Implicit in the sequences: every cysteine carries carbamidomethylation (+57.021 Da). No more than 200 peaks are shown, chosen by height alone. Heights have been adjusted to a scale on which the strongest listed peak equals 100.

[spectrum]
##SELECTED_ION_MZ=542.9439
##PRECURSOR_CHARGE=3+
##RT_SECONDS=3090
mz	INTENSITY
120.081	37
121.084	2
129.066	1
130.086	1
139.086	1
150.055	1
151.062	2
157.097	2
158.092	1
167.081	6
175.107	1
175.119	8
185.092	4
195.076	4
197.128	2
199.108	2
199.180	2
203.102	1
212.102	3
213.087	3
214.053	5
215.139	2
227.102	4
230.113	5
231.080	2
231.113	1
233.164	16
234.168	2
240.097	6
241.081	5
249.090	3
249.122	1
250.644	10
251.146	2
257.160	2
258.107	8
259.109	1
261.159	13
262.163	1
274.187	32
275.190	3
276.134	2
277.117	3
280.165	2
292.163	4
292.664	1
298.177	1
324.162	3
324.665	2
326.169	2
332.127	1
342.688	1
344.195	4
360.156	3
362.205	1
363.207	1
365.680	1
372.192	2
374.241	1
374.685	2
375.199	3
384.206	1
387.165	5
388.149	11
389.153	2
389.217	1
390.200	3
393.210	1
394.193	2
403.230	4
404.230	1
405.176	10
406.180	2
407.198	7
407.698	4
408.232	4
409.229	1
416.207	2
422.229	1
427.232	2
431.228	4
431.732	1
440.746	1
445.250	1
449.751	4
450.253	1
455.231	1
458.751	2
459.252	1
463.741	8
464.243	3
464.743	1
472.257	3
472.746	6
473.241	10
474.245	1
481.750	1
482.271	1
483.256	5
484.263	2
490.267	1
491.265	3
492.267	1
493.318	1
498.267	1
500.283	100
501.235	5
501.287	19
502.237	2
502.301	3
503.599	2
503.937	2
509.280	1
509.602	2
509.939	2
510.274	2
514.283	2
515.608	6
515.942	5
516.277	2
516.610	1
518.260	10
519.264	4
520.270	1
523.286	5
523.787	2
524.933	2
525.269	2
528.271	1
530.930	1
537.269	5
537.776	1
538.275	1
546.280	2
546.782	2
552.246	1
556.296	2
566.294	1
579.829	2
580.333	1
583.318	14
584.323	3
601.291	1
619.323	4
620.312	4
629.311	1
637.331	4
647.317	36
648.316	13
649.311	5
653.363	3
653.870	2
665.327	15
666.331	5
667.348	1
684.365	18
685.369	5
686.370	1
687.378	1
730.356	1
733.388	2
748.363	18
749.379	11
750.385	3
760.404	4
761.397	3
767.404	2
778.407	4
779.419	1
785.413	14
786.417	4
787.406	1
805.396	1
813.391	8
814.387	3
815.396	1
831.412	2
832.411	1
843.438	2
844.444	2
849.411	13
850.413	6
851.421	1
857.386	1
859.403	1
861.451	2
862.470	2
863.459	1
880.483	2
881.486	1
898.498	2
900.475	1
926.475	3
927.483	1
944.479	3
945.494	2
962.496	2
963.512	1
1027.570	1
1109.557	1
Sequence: QEFLFLTTM[+15.9949]PEVR
Chance of being right: 0.99
Next best: nothing close
Modifications: oxidation on M9
Chemical formula: C74H115N17O22S
Share of listed intensity explained: 73%
Protein match: Carbohydrate sulfotransferase 10 (CHST10, O43529)
Observed mass: 1625.810 Da
Residues whose order the peaks leave open: Q1-E2
Peaks accounted for:
175.119  y_1
274.187  y_2
403.230  y_3
500.283  y_4
250.644  y_4^2+
647.317  y_5
324.162  y_5^2+
748.363  y_6
374.685  y_6^2+
849.411  y_7
962.496  y_8
481.750  y_8^2+
1109.557  y_9
258.107  b_2
405.176  b_3
518.260  b_4
665.327  b_5
778.407  b_6
158.092  y_1-NH3
257.160  y_2-NH3
482.271  y_4-H2O
483.256  y_4-NH3
583.318  y_5-CH4SO
629.311  y_5-H2O
292.163  y_5-CH4SO^2+
684.365  y_6-CH4SO
730.356  y_6-H2O
342.688  y_6-CH4SO^2+
365.680  y_6-H2O^2+
785.413  y_7-CH4SO
416.207  y_7-H2O^2+
898.498  y_8-CH4SO
944.479  y_8-H2O
449.751  y_8-CH4SO^2+
472.746  y_8-H2O^2+
473.241  y_8-NH3^2+
546.280  y_9-H2O^2+
240.097  b_2-H2O
241.081  b_2-NH3
387.165  b_3-H2O
388.149  b_3-NH3
501.235  b_4-NH3
760.404  b_6-H2O
861.451  b_7-H2O
230.113  a_2
490.267  a_4
637.331  a_5
537.269  p-NH3^3+
175.107  int TT-CO
185.092  int TT-H2O
197.128  int LT-H2O
199.108  int PE-CO
203.102  int TT
215.139  int LT
227.102  int PE
231.080  int TM[+15.9949]-H2O
233.164  int FL-CO
249.090  int TM[+15.9949]
249.122  int EF-CO
259.109  int EF-H2O
261.159  int FL
277.117  int EF
326.169  int PEV
344.195  int FLT-H2O
362.205  int FLT
372.192  int EFL-H2O
374.241  int LFL
390.200  int EFL
120.081  immonium F
121.084  immonium F isotope
234.168  int FL-CO isotope
251.146  y_4^2+ isotope
262.163  int FL isotope
275.190  y_2 isotope
292.664  y_5-CH4SO^2+ isotope
324.665  y_5^2+ isotope
389.153  b_3-NH3 isotope
404.230  y_3 isotope
406.180  b_3 isotope
450.253  y_8-CH4SO^2+ isotope
484.263  y_4-NH3 isotope
501.287  y_4 isotope
502.237  b_4-NH3 isotope
519.264  b_4 isotope
520.270  b_4 2nd isotope
546.782  y_9-H2O^2+ isotope
584.323  y_5-CH4SO isotope
648.316  y_5 isotope
666.331  b_5 isotope
685.369  y_6-CH4SO isotope
686.370  y_6-CH4SO 2nd isotope
687.378  y_6-CH4SO 3rd isotope
786.417  y_7-CH4SO isotope
850.413  y_7 isotope
851.421  y_7 2nd isotope

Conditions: The sample under study is from Homo sapiens. The proteins were cleaved with trypsin. Fragmentation was carried out by HCD.